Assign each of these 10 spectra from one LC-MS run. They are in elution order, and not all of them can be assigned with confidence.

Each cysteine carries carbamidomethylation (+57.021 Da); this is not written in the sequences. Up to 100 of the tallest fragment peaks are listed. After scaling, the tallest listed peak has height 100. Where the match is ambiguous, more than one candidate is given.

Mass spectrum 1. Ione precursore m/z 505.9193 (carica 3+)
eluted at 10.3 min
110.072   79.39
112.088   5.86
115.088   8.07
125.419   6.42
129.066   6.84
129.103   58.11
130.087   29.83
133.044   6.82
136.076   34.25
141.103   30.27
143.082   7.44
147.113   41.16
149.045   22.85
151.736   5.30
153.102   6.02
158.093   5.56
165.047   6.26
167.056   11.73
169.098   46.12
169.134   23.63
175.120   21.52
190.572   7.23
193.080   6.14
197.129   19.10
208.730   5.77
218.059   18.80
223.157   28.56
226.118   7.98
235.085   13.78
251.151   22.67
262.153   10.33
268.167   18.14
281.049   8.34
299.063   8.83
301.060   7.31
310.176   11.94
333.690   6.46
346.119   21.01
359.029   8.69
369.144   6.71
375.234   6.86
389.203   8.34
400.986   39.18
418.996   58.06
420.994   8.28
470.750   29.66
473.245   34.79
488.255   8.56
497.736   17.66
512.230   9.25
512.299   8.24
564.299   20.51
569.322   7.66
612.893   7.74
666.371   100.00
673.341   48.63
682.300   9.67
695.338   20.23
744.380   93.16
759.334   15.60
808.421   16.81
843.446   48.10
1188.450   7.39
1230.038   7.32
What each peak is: nothing assigned
Call: not identified
Measured neutral mass: 1514.736 Da
Several fragments fit a peptide of similar m/z: APVAGQQNAR [z=2] - 169.098 = b2, 175.120 = y1, 268.167 = b3, 488.255 = y4, 673.341 = y6, 744.380 = y7, 843.446 = y8

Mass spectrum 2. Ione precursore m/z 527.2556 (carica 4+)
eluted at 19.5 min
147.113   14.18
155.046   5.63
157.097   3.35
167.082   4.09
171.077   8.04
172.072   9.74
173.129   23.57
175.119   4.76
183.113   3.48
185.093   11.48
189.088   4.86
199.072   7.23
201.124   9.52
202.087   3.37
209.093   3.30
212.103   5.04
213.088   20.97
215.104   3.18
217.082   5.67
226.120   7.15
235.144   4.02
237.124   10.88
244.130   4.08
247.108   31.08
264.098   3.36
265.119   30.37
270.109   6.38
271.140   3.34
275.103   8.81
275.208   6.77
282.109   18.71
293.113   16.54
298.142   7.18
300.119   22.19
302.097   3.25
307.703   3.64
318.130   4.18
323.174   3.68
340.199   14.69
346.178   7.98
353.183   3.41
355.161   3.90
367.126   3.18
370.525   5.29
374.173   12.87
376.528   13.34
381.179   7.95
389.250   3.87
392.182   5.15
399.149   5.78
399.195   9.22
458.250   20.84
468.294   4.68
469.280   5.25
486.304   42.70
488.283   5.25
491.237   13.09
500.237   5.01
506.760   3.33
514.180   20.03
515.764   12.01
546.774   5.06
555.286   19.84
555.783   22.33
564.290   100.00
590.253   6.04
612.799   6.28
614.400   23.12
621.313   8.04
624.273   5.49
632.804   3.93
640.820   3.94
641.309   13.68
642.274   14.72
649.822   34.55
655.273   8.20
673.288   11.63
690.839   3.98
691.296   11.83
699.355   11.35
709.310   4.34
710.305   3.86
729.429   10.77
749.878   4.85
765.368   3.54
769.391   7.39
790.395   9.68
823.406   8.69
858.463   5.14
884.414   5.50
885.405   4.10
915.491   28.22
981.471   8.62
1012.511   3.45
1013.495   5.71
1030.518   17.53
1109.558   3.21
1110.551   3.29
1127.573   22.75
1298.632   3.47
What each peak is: nothing assigned
Call: no confident match
Measured neutral mass: 2104.993 Da
Several fragments fit a peptide of similar m/z: EYVNTTVGNPDGEDKPNKK [z=4] - 147.113 = y1, 275.208 = y2, 293.113 = b2, 389.250 = y3, 392.182 = b3, 486.304 = y4, 614.400 = y5, 729.429 = y6, 858.463 = y7, 915.491 = y8, 1030.518 = y9, 1127.573 = y10, 1298.632 = y12

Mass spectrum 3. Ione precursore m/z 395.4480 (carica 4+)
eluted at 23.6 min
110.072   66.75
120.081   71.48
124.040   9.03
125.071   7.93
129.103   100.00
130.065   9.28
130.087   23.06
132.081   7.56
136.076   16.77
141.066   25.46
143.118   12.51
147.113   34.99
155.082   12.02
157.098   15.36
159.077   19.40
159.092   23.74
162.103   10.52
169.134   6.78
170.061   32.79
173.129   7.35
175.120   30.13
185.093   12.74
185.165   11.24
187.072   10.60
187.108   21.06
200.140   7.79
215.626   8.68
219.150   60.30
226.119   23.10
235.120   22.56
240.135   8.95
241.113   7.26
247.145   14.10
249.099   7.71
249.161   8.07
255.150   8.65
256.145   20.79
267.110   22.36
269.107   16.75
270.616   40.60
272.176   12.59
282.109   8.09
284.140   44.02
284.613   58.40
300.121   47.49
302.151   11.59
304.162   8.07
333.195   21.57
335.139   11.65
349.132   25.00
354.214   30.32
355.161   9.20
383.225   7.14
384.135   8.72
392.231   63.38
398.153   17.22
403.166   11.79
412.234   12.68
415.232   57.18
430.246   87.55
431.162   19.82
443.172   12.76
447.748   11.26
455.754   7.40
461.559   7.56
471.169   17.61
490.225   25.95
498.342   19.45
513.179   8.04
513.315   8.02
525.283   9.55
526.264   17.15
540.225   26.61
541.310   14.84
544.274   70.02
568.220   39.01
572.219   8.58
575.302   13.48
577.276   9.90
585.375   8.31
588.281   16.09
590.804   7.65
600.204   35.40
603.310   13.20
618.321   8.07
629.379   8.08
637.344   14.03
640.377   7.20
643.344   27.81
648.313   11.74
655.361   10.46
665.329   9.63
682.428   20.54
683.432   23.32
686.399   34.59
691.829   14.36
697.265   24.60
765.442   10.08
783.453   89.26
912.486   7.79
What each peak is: 147.113 = y1, 333.195 = y2, 430.246 = y3, 215.626 = y3++, 629.379 = y5, 686.399 = y6, 783.453 = y7, 392.231 = y7++, 912.486 = y8, 525.283 = y9++, 590.804 = y10++, 648.313 = y11++, 691.829 = y12++, 461.559 = y12+++, 129.103 = y1-H2O, 130.087 = y1-NH3, 412.234 = y3-H2O, 541.310 = y4-NH3, 447.748 = y8-H2O++, 169.134 = a2, 226.119 = int PGA, 282.109 = int PSD-H2O, 300.121 = int PSD, 354.214 = int PGAK, 355.161 = int EPGA, 384.135 = int DMH, 398.153 = int MHE, 431.162 = int PSDM, 471.169 = int SDMH, 513.179 = int DMHE, 568.220 = int PSDMH, 637.344 = int PGAKPW, 697.265 = int PSDMHE, 110.072 = immonium H, 159.092 = immonium W
Call: VPSDMHEPGAKPWK (near certain, 99%)
Modified residues: none; Chemical formula: C71H107N19O20S; Theoretical neutral mass: 1577.7660 Da; Precursor mass error: -2.0 ppm; Measured neutral mass: 1577.763 Da

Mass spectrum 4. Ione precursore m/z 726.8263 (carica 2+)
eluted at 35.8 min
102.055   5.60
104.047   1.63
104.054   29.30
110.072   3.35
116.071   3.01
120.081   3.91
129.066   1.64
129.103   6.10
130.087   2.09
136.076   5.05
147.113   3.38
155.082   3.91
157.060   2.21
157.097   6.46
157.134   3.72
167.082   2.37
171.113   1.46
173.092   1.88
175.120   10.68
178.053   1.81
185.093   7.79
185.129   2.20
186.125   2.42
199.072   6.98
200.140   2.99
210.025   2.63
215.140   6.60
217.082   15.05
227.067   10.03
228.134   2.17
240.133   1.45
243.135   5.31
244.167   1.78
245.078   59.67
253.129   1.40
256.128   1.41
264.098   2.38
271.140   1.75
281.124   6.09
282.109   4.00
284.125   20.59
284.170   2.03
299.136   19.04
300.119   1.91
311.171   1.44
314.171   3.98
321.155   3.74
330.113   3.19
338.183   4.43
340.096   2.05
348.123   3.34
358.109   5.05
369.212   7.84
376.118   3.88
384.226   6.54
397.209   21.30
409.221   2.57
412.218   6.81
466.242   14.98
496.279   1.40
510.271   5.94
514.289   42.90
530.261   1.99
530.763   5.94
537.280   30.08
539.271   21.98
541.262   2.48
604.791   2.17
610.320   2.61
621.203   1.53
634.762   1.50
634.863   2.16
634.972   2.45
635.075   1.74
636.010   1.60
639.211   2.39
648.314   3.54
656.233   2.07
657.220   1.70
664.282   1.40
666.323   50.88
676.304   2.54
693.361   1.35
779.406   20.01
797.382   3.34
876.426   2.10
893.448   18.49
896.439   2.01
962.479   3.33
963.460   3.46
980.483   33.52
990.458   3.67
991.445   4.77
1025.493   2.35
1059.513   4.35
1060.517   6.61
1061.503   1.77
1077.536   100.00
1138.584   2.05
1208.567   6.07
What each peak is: nothing assigned
Call: none found
Measured neutral mass: 1451.638 Da

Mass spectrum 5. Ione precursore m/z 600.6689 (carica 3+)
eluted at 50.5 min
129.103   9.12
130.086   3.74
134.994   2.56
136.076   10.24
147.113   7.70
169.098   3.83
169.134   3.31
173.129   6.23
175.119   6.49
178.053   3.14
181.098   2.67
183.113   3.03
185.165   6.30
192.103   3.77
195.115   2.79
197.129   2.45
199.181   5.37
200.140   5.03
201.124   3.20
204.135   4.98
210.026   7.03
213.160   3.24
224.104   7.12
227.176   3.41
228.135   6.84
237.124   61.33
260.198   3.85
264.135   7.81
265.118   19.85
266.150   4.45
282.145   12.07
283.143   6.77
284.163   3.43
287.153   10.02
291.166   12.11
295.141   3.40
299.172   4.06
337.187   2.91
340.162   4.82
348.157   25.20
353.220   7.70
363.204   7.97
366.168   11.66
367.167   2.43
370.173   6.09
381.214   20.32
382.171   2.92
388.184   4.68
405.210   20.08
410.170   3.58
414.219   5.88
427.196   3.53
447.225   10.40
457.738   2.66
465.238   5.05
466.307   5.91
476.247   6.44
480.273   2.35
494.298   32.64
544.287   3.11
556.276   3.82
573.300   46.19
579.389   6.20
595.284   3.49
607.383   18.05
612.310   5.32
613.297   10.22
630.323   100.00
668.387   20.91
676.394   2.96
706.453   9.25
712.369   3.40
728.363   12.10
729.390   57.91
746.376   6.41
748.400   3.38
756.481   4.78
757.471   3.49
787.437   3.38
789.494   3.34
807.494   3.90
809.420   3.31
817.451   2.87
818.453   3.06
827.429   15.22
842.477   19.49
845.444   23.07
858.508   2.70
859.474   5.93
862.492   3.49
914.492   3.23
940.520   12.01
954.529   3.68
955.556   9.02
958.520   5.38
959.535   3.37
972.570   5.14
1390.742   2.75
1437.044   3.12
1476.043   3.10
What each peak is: 147.113 = y1, 204.135 = y2, 291.166 = y3, 405.210 = y4, 476.247 = y5, 573.300 = y6, 287.153 = y6++, 630.323 = y7, 729.390 = y8, 842.477 = y9, 955.556 = y10, 668.387 = y14++, 265.118 = b2, 366.168 = b3, 465.238 = b4, 746.376 = b7, 845.444 = b8, 958.520 = b9, 129.103 = y1-H2O, 130.086 = y1-NH3, 388.184 = y4-NH3, 556.276 = y6-NH3, 612.310 = y7-H2O, 613.297 = y7-NH3, 712.369 = y8-NH3, 348.157 = b3-H2O, 447.225 = b4-H2O, 728.363 = b7-H2O, 827.429 = b8-H2O, 940.520 = b9-H2O, 237.124 = a2, 817.451 = a8, 169.098 = int PA, 169.134 = int VP-CO, 173.129 = int TV-CO, 183.113 = int TV-H2O, 185.165 = int VL-CO, 195.115 = int PP, 197.129 = int VP, 199.181 = int LL-CO, 201.124 = int TV, 213.160 = int VL, 227.176 = int LL, 264.135 = int PPS-H2O, 266.150 = int PSV-H2O, 282.145 = int PPS, 283.143 = int PAN, 284.163 = int PSV, 340.162 = int GPAN, 370.173 = int PANS, 381.214 = int VPPS, 427.196 = int PANSG, 494.298 = int PPSVL, 607.383 = int PPSVLL, 136.076 = immonium Y
Call: TYTVPPSVLLVGPANSGK (near certain, 99%)
Modified residues: none; Chemical formula: C82H134N20O25; Theoretical neutral mass: 1798.9829 Da; Precursor mass error: +1.1 ppm; Measured neutral mass: 1798.985 Da

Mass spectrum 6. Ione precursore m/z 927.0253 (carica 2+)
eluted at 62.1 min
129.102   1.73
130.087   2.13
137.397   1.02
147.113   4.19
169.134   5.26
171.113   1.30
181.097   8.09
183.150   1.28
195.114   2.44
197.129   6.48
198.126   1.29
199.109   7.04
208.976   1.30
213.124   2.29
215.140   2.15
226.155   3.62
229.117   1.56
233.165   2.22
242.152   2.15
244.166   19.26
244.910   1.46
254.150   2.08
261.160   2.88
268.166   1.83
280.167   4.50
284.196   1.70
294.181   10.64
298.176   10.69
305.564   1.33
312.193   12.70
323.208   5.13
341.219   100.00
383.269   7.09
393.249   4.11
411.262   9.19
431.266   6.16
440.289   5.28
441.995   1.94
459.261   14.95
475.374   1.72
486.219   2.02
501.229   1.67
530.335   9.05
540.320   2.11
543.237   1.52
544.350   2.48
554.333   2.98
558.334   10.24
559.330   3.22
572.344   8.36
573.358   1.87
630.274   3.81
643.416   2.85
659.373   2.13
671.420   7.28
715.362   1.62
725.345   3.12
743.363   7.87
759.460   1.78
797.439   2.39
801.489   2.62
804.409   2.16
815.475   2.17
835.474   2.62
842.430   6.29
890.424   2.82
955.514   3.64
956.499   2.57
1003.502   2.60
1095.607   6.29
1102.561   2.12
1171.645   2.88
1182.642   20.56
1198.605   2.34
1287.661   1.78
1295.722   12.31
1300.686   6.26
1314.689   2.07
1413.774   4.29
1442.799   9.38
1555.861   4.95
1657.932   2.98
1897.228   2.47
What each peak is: 147.113 = y1, 244.166 = y2, 341.219 = y3, 440.289 = y4, 797.439 = y7, 1095.607 = y10, 1182.642 = y11, 1295.722 = y12, 1442.799 = y13, 1555.861 = y14, 197.129 = b2, 298.176 = b3, 411.262 = b4, 558.334 = b5, 671.420 = b6, 815.475 = b8, 1171.645 = b11, 1300.686 = b12, 1413.774 = b13, 129.102 = y1-H2O, 130.087 = y1-NH3, 226.155 = y2-H2O, 323.208 = y3-H2O, 280.167 = b3-H2O, 393.249 = b4-H2O, 540.320 = b5-H2O, 169.134 = a2, 383.269 = a4, 530.335 = a5, 643.416 = a6, 171.113 = int GL, 181.097 = int PT-H2O, 195.114 = int PP, 199.109 = int PT, 215.140 = int TL, 233.165 = int LF-CO, 242.152 = int LQ, 261.160 = int LF, 294.181 = int VPP, 312.193 = int PTL, 459.261 = int PTLF, 486.219 = int LQDE, 572.344 = int PTLFI
Call: VPTLFISGLQDEIVPPK (near certain, 99%)
Modified residues: none; Chemical formula: C87H141N19O25; Theoretical neutral mass: 1852.0346 Da; Precursor mass error: +0.8 ppm; Measured neutral mass: 1852.036 Da

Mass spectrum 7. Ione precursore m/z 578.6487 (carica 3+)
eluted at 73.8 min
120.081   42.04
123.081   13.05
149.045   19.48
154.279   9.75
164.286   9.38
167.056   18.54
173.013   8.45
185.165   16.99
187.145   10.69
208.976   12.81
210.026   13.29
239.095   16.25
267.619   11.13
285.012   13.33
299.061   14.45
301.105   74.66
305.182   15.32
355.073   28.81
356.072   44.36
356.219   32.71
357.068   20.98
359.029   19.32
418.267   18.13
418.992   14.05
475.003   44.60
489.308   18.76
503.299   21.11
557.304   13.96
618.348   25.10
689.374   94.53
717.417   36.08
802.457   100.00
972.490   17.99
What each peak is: 305.182 = y3, 418.267 = y4, 489.308 = y5, 618.348 = y6, 717.417 = y7, 557.304 = b6, 185.165 = a2, 120.081 = immonium F
Call: IVATDGIEAFVEAIASK (very likely, 90%)
Modified residues: none; Chemical formula: C78H128N18O26; Theoretical neutral mass: 1732.9247 Da; Precursor mass error: -0.3 ppm; Measured neutral mass: 1732.924 Da

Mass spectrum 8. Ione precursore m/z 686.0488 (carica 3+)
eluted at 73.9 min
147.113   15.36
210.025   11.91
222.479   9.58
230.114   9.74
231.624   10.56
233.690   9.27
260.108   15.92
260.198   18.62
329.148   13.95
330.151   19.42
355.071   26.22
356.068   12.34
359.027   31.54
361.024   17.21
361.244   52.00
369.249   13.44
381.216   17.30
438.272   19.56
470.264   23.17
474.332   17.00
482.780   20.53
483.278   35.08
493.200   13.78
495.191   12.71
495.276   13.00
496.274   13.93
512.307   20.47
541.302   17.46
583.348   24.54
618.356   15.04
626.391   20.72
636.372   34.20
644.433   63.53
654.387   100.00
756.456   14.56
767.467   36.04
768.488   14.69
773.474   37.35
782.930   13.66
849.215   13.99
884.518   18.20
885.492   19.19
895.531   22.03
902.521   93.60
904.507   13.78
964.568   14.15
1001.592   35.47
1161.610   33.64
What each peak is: 147.113 = y1, 260.198 = y2, 361.244 = y3, 474.332 = y4, 644.433 = y6, 773.474 = y7, 902.521 = y8, 1001.592 = y9, 1161.610 = y10, 512.307 = b5, 583.348 = b6, 654.387 = b7, 767.467 = b8, 895.531 = b9, 756.456 = y7-NH3, 884.518 = y8-H2O, 885.492 = y8-NH3, 381.216 = b4-H2O, 636.372 = b7-H2O, 626.391 = a7, 260.108 = int CV, 369.249 = int IAAL, 470.264 = int PTSIA, 541.302 = int PTSIAA
Call: LPTSIAALQCVEEGLLTLK (near certain, 99%)
Modified residues: only the fixed ones; Chemical formula: C91H158N22O29S; Theoretical neutral mass: 2055.1286 Da; Precursor mass error: -1.9 ppm; Measured neutral mass: 2055.125 Da

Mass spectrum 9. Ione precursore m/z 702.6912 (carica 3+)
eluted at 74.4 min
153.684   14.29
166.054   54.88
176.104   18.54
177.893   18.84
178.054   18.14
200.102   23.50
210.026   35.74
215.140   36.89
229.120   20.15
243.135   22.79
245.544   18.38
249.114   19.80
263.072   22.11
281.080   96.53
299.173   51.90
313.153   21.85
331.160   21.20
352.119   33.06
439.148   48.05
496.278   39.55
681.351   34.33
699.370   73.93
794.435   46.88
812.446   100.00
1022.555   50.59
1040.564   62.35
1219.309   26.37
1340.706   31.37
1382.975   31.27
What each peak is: 166.054 = y1, 281.080 = y2, 352.119 = y3, 439.148 = y4, 200.102 = b2, 299.173 = b3, 699.370 = b7, 812.446 = b8, 1040.564 = b10, 263.072 = y2-H2O, 496.278 = b5-NH3, 681.351 = b7-H2O, 794.435 = b8-H2O, 1022.555 = b10-H2O, 215.140 = int IT, 229.120 = int VE, 243.135 = int EL, 331.160 = int TGAT
Call: QAVITGELVEIITGATASADM(ox) (very likely, 90%)
Modified residues: oxidation on M21; Chemical formula: C89H152N22O34S; Theoretical neutral mass: 2105.0562 Da; Precursor mass error: -2.1 ppm; Measured neutral mass: 2105.052 Da

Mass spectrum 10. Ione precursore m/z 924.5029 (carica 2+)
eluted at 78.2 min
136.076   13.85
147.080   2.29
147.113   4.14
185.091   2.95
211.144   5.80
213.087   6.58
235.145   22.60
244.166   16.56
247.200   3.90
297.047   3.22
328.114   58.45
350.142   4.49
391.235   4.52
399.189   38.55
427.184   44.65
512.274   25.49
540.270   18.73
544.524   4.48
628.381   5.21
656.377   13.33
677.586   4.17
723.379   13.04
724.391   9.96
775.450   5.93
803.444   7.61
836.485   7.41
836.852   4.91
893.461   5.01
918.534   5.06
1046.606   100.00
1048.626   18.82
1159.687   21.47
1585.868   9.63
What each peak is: 147.113 = y1, 244.166 = y2, 391.235 = y3, 723.379 = y6, 1046.606 = y9, 1159.687 = y10, 1585.868 = y14, 235.145 = a2, 185.091 = int PD-CO, 211.144 = int LP, 213.087 = int PD, 328.114 = int PDD, 427.184 = int VPDD, 540.270 = int PDDVL, 656.377 = int PLIGQF, 136.076 = immonium Y
Call: YVPDDVLPLIGQFFPK (very likely, 90%)
Modified residues: none; Chemical formula: C91H134N18O23; Theoretical neutral mass: 1846.9869 Da; Precursor mass error: +2.3 ppm; Measured neutral mass: 1846.991 Da

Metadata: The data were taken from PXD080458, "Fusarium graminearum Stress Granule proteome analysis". Organism(s): Fusarium graminearum. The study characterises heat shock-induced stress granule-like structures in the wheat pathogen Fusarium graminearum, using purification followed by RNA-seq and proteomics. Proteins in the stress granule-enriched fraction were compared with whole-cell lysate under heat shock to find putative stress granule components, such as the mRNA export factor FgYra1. Experimental condition: extract: stress granule-enriched fraction. Protein cleavage by trypsin. Acquisition was done on Q Exactive.